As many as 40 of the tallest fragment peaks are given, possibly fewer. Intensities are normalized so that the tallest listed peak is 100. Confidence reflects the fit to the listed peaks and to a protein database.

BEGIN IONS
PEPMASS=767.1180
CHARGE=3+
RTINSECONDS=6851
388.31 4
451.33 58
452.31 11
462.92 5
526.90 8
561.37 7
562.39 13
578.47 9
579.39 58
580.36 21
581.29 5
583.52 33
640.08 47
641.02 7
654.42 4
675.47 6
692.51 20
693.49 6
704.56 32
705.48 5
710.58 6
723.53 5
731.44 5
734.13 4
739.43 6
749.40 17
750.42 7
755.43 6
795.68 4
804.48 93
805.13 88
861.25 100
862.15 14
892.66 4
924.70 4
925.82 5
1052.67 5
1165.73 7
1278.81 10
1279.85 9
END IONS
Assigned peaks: {"451.33": "y1 +K[+304.2071]", "579.39": "y2 +Q", "692.51": "y3 +L", "892.66": "y5 +EA", "924.70": "b5", "1052.67": "b6 +Q", "1165.73": "b7 +L", "583.52": "b7(2+)", "1278.81": "b8 +I", "640.08": "b8(2+)", "704.56": "b9(2+) +E", "804.48": "b11(2+) +EA", "861.25": "b12(2+) +L", "561.37": "y2-H2O", "562.39": "y2-NH3", "675.47": "y3-NH3", "795.68": "b11-H2O(2+)", "654.42": "a3", "452.31": "y1 iso1", "580.36": "y2 iso1", "693.49": "y3 iso1", "1279.85": "b8 iso1"}
Assignment: [+304.2071]-IYTELQLIEEALQK[+304.2071] (confidence 99%)
Monoisotopic mass: 2298.3332 Da
Mass error: -0.4 ppm
Bonds covered: 8 of 13
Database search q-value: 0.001
Organism: Homo sapiens
Residues the ladder does not order: I1-L5, E10-A11

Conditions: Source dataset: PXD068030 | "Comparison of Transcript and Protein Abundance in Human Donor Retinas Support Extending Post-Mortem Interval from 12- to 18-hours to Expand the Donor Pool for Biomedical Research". organism=Homo sapiens. The sample: material: retina (macular punch inferior to fovea); mixed in multiplex: post-mortem interval 12 h and 18 h, 7 donors; fraction: high pH fraction 29% acetonitrile. The protease used was trypsin. Peptides were fragmented with CID and the spectra were recorded on Orbitrap Eclipse. Fragments were measured at unit resolution, so match them within 0.5 m/z.